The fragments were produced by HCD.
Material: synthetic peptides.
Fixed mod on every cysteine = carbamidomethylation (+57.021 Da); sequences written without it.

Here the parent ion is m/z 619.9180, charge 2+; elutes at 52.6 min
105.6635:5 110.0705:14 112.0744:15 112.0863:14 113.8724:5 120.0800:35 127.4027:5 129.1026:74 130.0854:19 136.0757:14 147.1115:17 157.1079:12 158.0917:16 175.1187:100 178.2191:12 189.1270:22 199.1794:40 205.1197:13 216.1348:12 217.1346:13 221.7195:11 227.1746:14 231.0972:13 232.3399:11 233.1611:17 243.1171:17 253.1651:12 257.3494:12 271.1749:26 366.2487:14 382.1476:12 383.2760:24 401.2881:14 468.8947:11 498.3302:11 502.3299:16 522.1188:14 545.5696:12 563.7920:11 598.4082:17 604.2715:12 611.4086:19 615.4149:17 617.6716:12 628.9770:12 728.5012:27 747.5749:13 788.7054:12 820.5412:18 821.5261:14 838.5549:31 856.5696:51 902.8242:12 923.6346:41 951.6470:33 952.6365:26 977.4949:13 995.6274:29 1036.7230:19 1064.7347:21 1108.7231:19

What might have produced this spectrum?
LLRQLLTLLR
Reliability: almost certain

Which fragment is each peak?
175.1187 [y1 +R]; 401.2881 [y3 +LL]; 502.3299 [y4 +T]; 615.4149 [y5 +L]; 728.5012 [y6 +L]; 856.5696 [y7 +Q]; 227.1746 [b2 +LL]; 383.2760 [b3 +R]; 838.5549 [b7]; 951.6470 [b8 +L]; 1064.7347 [b9 +L]; 157.1079 [y1-H2O]; 158.0917 [y1-NH3]; 271.1749 [y2-NH3]; 995.6274 [y8-NH3]; 498.3302 [y8-NH3²⁺]; 1108.7231 [y9-NH3]; 366.2487 [b3-NH3]; 820.5412 [b7-H2O]; 821.5261 [b7-NH3]; 199.1794 [a2]; 923.6346 [a8]; 1036.7230 [a9]; 611.4086 [precursor-NH3²⁺]; 112.0863 [imm. R-NH3]

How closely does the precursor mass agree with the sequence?
Theoretical m/z 619.9190; mass error -1.6 ppm.

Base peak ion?
m/z 175.1187 is labelled y1, which refers to the last residue (R), charge 1+.